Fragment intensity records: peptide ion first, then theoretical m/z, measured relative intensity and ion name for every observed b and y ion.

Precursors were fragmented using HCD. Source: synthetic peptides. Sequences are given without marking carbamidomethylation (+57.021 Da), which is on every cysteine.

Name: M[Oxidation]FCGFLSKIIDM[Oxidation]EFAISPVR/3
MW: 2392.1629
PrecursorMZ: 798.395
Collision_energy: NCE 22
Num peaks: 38
175.119 11 y1
295.111 37 b2
371.240 36 y3
395.235 6 y7^2
455.142 38 b3
458.272 100 y4
494.225 7 b8^2
512.163 7 b4
533.273 14 y9^2
550.767 27 b9^2
571.356 62 y5
590.787 7 y10^2
607.309 22 b10^2
642.393 70 y6
647.329 10 y11^2
659.232 16 b5
664.823 24 b11^2
738.340 13 b12^2
767.919 10 y13^2
772.316 16 b6
802.862 56 b13^2
811.435 25 y14^2
859.348 8 b7
867.977 36 y15^2
876.396 33 b14^2
911.914 49 b15^2
918.504 14 y8
941.511 14 y16^2
968.456 33 b16^2
970.021 56 y17^2
1011.972 14 b17^2
1050.037 93 y18^2
1065.540 25 y9
1100.527 16 b9
1123.571 8 y19^2
1180.567 26 y10
1213.611 11 b10
1293.651 9 y11

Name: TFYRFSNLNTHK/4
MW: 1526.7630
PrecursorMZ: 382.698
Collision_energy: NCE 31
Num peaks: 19
147.113 55 y1
167.092 5 y4^3
250.135 6 y4^2
284.172 65 y2
306.677 15 y5^2
363.698 6 y6^2
385.219 66 y3
407.214 5 y7^2
427.223 11 y10^3
476.246 11 y11^3
499.262 100 y4
558.799 12 y9^2
568.288 7 b4
612.346 33 y5
622.807 13 b10^2
640.331 57 y10^2
726.389 7 y6
802.388 7 b6
916.431 12 b7

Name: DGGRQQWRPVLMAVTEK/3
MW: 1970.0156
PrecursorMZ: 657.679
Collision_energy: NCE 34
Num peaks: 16
147.113 100 y1
230.077 4 b3
276.155 16 y2
377.203 18 y3
476.271 9 y4
492.742 9 b8^2
647.344 23 b11^2
712.864 34 b12^2
748.383 73 b13^2
791.433 11 y7
793.430 7 y13^2
797.917 38 b14^2
848.441 28 b15^2
899.991 7 y15^2
912.962 23 b16^2
987.554 7 y9

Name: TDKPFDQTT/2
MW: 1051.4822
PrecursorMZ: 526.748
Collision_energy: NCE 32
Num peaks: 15
120.066 100 y1
217.082 35 b2
221.113 51 y2
345.177 16 b3
352.666 15 b6^2
416.695 11 b7^2
442.230 4 b4
467.219 12 b8^2
589.298 21 b5
704.325 57 b6
708.320 15 y6
832.384 51 b7
836.415 22 y7
933.431 16 b8
951.442 9 y8